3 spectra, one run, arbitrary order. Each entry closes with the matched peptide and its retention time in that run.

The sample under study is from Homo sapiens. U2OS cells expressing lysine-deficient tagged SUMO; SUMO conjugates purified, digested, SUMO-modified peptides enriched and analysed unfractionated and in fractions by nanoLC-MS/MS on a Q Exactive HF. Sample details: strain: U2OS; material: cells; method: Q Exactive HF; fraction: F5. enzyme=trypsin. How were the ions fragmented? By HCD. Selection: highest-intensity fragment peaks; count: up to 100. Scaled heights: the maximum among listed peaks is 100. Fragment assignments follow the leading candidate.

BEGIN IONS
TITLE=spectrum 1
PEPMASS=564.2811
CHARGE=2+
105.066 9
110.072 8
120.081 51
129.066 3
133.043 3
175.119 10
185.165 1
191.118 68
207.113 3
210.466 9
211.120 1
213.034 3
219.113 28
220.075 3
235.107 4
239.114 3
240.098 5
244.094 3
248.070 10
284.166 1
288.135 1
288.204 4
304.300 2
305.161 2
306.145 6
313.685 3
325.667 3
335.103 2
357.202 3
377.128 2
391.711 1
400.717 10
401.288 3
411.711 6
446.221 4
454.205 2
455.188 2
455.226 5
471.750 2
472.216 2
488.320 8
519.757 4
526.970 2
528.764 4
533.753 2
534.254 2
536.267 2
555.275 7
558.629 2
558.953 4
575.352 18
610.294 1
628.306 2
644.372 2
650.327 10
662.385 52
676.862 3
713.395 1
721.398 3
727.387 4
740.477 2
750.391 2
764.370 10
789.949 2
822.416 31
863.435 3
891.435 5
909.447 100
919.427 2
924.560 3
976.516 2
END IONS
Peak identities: 175.12 [y1], 288.20 [y2], 401.29 [y3], 488.32 [y4], 575.35 [y5], 662.39 [y6], 822.42 [y7], 411.71 [y7++], 909.45 [y8], 455.23 [y8++], 528.76 [y9++], 219.11 [b2], 306.15 [b3], 644.37 [y6-H2O], 891.44 [y8-H2O], 446.22 [y8-H2O++], 519.76 [y9-H2O++], 288.14 [b3-H2O], 191.12 [a2], 555.28 [prec-H2O++], 207.11 [int(FS-CO)], 220.08 [int(SC[Carbamidomethyl]-CO)], 235.11 [int(FS)], 248.07 [int(SC[Carbamidomethyl])], 335.10 [int(SC[Carbamidomethyl]S)], 120.08 [F immonium], 133.04 [C(cam) immonium]
Top candidate: AFSC[Carbamidomethyl]SSSLIR (0.99)
Recorded at 24.8 min

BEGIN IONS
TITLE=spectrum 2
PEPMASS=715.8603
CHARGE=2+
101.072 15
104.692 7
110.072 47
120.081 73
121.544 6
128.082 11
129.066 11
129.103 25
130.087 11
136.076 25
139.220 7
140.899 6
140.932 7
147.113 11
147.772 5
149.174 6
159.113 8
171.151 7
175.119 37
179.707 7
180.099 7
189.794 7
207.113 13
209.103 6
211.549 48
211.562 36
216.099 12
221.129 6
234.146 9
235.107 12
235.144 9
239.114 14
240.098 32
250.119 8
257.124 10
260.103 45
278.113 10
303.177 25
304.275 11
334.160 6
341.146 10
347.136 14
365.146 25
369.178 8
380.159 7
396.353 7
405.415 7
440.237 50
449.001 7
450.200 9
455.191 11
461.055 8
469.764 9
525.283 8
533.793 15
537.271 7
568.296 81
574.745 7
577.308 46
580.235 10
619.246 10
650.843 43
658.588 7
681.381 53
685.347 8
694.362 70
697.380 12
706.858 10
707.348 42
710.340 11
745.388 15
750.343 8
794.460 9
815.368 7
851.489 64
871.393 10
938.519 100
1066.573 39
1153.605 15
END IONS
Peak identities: 175.12 [y1], 303.18 [y2], 440.24 [y3], 568.30 [y4], 681.38 [y5], 794.46 [y6], 851.49 [y7], 938.52 [y8], 469.76 [y8++], 1066.57 [y9], 533.79 [y9++], 1153.61 [y10], 577.31 [y10++], 650.84 [y11++], 278.11 [b2], 365.15 [b3], 580.24 [b5], 750.34 [b7], 525.28 [y9-NH3++], 260.10 [b2-H2O], 347.14 [b3-H2O], 619.25 [b6-H2O], 250.12 [a2], 706.86 [prec-H2O++], 707.35 [prec-NH3++], 207.11 [int(FS-CO)], 216.10 [int(SQ)], 235.11 [int(FS)], 450.20 [int(FSQS)], 101.07 [Q immonium], 110.07 [H immonium], 120.08 [F immonium]
Top candidate: [Carbamyl]-SFSQSGLIQHQR (0.99)
Recorded at 25.8 min

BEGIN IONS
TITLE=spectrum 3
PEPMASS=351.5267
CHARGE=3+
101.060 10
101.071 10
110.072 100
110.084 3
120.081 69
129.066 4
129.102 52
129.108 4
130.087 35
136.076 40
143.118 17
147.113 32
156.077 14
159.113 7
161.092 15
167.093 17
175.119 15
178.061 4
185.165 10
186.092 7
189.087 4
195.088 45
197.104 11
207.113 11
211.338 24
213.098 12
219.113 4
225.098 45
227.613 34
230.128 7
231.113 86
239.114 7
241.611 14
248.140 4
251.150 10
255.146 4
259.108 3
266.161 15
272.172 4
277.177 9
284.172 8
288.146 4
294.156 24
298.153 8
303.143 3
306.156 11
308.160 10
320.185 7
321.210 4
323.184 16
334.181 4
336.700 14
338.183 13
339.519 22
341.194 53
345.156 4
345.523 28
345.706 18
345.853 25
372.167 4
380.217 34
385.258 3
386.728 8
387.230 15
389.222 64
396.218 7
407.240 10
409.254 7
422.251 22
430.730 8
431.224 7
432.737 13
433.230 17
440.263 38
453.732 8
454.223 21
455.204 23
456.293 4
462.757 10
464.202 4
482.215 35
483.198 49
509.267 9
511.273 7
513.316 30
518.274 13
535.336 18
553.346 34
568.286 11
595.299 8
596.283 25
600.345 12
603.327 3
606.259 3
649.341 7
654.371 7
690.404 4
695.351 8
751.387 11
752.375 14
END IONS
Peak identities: 147.11 [y1], 284.17 [y2], 341.19 [y3], 440.26 [y4], 553.35 [y5], 277.18 [y5++], 690.40 [y6], 345.71 [y6++], 389.22 [y7++], 462.76 [y8++], 453.73 [b8++], 129.10 [y1-H2O], 130.09 [y1-NH3], 266.16 [y2-H2O], 323.18 [y3-H2O], 422.25 [y4-H2O], 380.22 [y7-H2O++], 259.11 [b2-NH3], 345.16 [b3-H2O], 482.22 [b4-H2O], 483.20 [b4-NH3], 241.61 [b4-H2O++], 595.30 [b5-H2O], 596.28 [b5-NH3], 298.15 [b5-H2O++], 695.35 [b6-NH3], 751.39 [b7-H2O], 752.38 [b7-NH3], 101.07 [a1], 248.14 [a2], 345.52 [prec-H2O+++], 345.85 [prec-NH3+++], 167.09 [int(GH-CO)], 195.09 [int(GH)], 197.10 [int(SH-CO)], 225.10 [int(SH)], 251.15 [int(HL)], 294.16 [int(VGH)], 338.18 [int(SHL)], 372.17 [int(FSH)], 407.24 [int(HLVG)], 110.07 [H immonium], 120.08 [F immonium]
Top candidate: QFSHLVGHK (0.99)
Recorded at 8.6 min